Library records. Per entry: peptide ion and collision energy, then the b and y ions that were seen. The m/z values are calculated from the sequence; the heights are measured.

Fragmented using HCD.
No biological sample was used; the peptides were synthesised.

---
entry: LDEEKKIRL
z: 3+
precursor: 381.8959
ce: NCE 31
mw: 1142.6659
x: [132.102,229.118,288.203,329.242,393.763,401.287,458.285,506.793,515.798,529.382,657.477,786.520]
height: [22,5,27,15,13,36,18,18,100,85,36,29]
ion: ["y1","b2","y2","y5^2","y6^2","y3","y7^2","b8^2","y8^2","y4","y5","y6"]

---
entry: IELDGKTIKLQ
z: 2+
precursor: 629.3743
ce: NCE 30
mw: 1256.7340
x: [147.076,243.134,260.160,356.218,388.255,394.255,451.769,471.245,499.798,501.340,508.311,528.266,556.340,572.832,602.387,656.361,730.482,757.409,787.504,870.493,902.531,998.588,1015.615,1111.672,1144.657]
height: [48,100,32,6,19,13,13,10,6,6,58,3,13,35,16,6,3,6,19,10,19,13,26,10,3]
ion: ["y1","b2","y2","b3","y3","y7^2","y8^2","b4","b9^2","y4","y9^2","b5","b10^2","y10^2","y5","b6","y6","b7","y7","b8","y8","b9","y9","b10","y10"]

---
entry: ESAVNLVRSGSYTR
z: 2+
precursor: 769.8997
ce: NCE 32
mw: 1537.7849
x: [175.119,217.082,288.119,387.187,439.230,463.246,501.230,519.788,583.283,614.314,661.862,670.315,705.378,713.383,869.484,1263.633,1364.680]
height: [56,3,34,4,3,4,5,4,12,12,5,35,100,4,13,11,21]
ion: ["y1","b2","b3","b4","y3","y8^2","b5","y9^2","y5","b6","y12^2","y6","y13^2","b7","b8","b12","b13"]

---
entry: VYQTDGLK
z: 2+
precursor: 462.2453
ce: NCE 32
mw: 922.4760
x: [147.113,260.197,263.139,317.218,331.179,391.198,412.711,432.245,533.293,661.352,824.415]
height: [31,6,21,50,2,2,8,20,68,100,93]
ion: ["y1","y2","b2","y3","y6^2","b3","y7^2","y4","y5","y6","y7"]

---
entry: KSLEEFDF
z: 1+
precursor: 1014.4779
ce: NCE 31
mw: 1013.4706
x: [166.086,216.134,281.113,329.218,428.182,458.261,557.224,587.304,686.267,734.372,799.351,849.399]
height: [5,11,20,30,16,52,6,75,4,75,6,100]
ion: ["y1","b2","y2","b3","y3","b4","y4","b5","y5","b6","y6","b7"]

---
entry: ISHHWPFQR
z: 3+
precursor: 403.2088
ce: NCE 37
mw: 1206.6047
x: [175.119,201.123,274.153,303.178,338.182,435.722,450.246,475.241,547.299,661.320,733.378,870.437]
height: [91,9,3,14,11,4,22,5,100,2,50,30]
ion: ["y1","b2","y4^2","y2","b3","y6^2","y3","b4","y4","b5","y5","y6"]

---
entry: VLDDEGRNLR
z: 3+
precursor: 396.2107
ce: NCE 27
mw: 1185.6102
x: [175.119,213.160,308.188,372.709,402.246,430.223,487.736,544.278]
height: [4,4,7,25,1,21,100,90]
ion: ["y1","b2","y5^2","y6^2","y3","y7^2","y8^2","y9^2"]

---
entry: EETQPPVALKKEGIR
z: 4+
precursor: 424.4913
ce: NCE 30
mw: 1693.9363
x: [175.119,259.092,288.203,301.685,305.531,345.224,360.140,365.732,370.905,403.256,422.274,457.793,474.267,488.199,507.327,522.638,555.853,602.362,604.380,730.457,843.541,914.578]
height: [10,6,3,5,2,7,1,9,17,100,9,41,11,5,19,2,49,11,24,5,2,4]
ion: ["y1","b2","y2","y5^2","y8^3","y3","b3","y6^2","y10^3","y11^3","y7^2","y8^2","y4","b4","y9^2","y14^3","y10^2","y5","y11^2","y6","y7","y8"]